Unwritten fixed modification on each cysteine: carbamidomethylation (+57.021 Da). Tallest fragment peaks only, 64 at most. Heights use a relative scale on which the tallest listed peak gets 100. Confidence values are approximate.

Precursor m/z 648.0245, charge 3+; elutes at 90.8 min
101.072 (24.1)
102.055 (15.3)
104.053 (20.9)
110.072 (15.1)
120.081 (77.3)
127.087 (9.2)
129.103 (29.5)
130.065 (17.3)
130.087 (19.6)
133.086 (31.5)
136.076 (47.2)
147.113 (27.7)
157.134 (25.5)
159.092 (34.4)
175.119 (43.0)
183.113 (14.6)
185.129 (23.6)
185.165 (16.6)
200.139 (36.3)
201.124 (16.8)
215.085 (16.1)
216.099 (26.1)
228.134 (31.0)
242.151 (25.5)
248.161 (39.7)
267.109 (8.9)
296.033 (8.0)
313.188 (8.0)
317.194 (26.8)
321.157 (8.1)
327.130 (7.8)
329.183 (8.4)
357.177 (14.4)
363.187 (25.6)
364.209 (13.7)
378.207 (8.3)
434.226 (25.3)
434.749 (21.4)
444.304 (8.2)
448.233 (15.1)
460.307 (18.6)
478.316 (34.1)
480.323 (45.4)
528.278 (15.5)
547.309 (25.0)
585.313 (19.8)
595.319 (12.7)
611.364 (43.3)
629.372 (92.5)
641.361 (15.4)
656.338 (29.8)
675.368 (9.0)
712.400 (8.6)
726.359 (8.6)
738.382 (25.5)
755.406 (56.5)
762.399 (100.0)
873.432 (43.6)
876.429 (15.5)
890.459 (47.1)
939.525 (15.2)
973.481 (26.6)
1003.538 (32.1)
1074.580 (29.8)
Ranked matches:
1. NLEK[Carbamyl]QVLALQSQLADTK	70%
2. [Carbamyl]-NLEKQVLALQSQLADTK	30%
Same sequence; the site is what is uncertain.
Taxon: Homo sapiens
Precursor neutral mass: 1941.052 Da
Peak labels (best match): {"101.072": "imm Q", "102.055": "imm E", "129.103": "y(1)-18", "130.087": "y(1)-17", "147.113": "y(1)", "157.134": "internal LA-28", "185.129": "internal LA", "200.139": "a(2)", "216.099": "internal QS", "228.134": "b(2)", "242.151": "internal LQ", "248.161": "y(2)", "313.188": "internal ALQ", "329.183": "a(3)", "357.177": "b(3)", "363.187": "y(3)", "378.207": "b(6)^2+", "434.226": "y(4)", "434.749": "b(7)^2+", "528.278": "b(4)", "547.309": "y(5)", "656.338": "b(5)", "675.368": "y(6)", "738.382": "b(6)-17", "755.406": "b(6)", "762.399": "y(7)", "873.432": "y(8)-17", "890.459": "y(8)", "939.525": "b(8)", "1003.538": "y(9)", "1074.580": "y(10)"}

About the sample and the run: Sample organism: Homo sapiens. enzyme=trypsin. The data were collected using HCD fragmentation.